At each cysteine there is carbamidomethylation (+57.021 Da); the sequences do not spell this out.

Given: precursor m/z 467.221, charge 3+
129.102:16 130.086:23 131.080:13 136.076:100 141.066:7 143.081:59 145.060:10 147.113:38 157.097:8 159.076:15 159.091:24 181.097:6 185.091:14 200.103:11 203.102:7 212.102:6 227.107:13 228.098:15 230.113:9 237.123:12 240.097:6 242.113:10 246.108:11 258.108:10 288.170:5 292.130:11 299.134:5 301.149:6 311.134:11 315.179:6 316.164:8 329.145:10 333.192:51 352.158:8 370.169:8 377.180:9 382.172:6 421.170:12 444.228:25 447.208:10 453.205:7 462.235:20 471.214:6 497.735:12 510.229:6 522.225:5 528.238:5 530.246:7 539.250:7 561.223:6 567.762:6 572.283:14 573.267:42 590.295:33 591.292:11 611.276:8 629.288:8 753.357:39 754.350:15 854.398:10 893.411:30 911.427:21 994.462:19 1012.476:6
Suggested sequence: AASGTTGTYQEWK
Assignment confidence: confident
Modifications: none | Calculated monoisotopic mass: 1398.6416 Da | Intensity explained: 81% | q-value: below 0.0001 | From protein: Apolipoprotein B-100 (APOB, P04114) | Location: 4133-4145 | Species: Homo sapiens | Residues whose order the peaks leave open: G4-T5
Peak identities: y1+ 147.11; y2+ 333.19; y3+ 462.24; y4+ 590.30; y5+ 753.36; y5++ 377.18; y6+ 854.40; y7+ 911.43; y8+ 1012.48; y11++ 629.29; b2+ 143.08; b3+ 230.11; y1-H2O+ 129.10; y1-NH3+ 130.09; y2-H2O+ 315.18; y2-NH3+ 316.16; y3-H2O+ 444.23; y4-H2O+ 572.28; y4-NH3+ 573.27; y7-H2O+ 893.41; y7-H2O++ 447.21; y8-H2O+ 994.46; y8-H2O++ 497.74; b3-H2O+ 212.10; b5-H2O+ 370.17; b6-H2O+ 471.21; b7-H2O+ 528.24; int AS-CO 131.08; int AS-H2O 141.07; int SG 145.06; int AS 159.08; int TT-H2O 185.09; int TT 203.10; int SGT-H2O 228.10; int QE-H2O 240.10; int SGT 246.11; int QE 258.11; int YQ 292.13; int YQE 421.17; imm Y 136.08; imm W 159.09

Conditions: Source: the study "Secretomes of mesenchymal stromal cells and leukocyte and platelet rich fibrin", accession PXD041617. Sample: Homo sapiens. Sample conditions: material: L-PRF conditioned medium; extract: conditioned medium, 3 kDa ultrafiltration. Protein digestion was performed with trypsin. These are HCD spectra acquired on LTQ Orbitrap Elite.